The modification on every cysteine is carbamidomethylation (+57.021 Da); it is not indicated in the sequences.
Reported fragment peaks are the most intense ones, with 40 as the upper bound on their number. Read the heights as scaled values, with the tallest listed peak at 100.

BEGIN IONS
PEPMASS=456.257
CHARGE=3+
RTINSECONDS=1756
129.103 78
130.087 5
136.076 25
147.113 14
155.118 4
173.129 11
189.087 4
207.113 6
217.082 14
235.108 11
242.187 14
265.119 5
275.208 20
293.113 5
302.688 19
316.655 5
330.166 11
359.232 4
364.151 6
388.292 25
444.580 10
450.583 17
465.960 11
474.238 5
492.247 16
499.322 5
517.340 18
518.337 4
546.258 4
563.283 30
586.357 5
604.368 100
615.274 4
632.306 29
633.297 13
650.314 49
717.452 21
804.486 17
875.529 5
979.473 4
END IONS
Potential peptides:
  KAYEASLSEIKK: 0.99
Modifications: none
Molecular formula: C61H103N15O20
Intensity explained: 91%
From protein: Microtubule-associated tumor suppressor 1 (MTUS1, Q9ULD2)
Protein positions: 1064-1075
Taxon: Homo sapiens
Peak annotations: y1-H2O at 129.103, y1-NH3 at 130.087, imm Y at 136.076, y1 at 147.113, internal-SE-CO at 189.087, internal-AY-CO at 207.113, internal-SE at 217.082, internal-AY at 235.108, internal-IK at 242.187, internal-YE-CO at 265.119, y2 at 275.208, internal-YE at 293.113, y5++ at 302.688, b6-H2O++ at 316.655, internal-LSE at 330.166, y6++ at 359.232, internal-AYE at 364.151, y3 at 388.292, precursor-NH3+++ at 450.583, b4-H2O at 474.238, b4 at 492.247, y4-H2O at 499.322, y4 at 517.340, b5-NH3 at 546.258, b5 at 563.283, y5-H2O at 586.357, y5 at 604.368, b6-H2O at 632.306, b6 at 650.314, y6 at 717.452, y7 at 804.486, y8 at 875.529, b9 at 979.473

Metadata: The sample was prepared from Homo sapiens. Cleaved with trypsin. Precursors were fragmented using HCD.